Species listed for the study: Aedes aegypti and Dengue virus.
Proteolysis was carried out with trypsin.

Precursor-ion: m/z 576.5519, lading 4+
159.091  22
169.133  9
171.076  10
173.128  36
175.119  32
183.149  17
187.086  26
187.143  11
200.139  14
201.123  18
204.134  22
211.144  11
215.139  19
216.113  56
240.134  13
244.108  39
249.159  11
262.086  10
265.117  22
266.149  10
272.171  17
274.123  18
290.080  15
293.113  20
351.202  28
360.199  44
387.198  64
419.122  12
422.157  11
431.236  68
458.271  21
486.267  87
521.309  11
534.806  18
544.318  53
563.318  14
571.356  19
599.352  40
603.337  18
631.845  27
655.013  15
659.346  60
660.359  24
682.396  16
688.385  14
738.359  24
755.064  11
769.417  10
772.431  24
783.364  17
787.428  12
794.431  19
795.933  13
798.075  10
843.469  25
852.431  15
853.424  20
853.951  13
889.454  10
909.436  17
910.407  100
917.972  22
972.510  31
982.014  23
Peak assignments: y1 at 175.119; b2 at 274.123; y3 at 360.199; int. C(cam)EE at 419.122; y4 at 431.236; y5 at 544.318; y6 at 659.346; y7 at 772.431; y8 at 843.469; y9 at 972.510
Ranked matches:
- LC(cam)EESEKLTLKEALDLAANR (highly likely, 90%)
Modified residues: carbamidomethylation on C2
Theoretical neutral mass: 2302.1839 Da
Bonds covered: 9 of 19
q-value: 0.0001
Organism: Aedes aegypti
Measured neutral mass: 2302.178 Da
Residues whose order the peaks leave open: L1-C2, E3-K11, A18-N19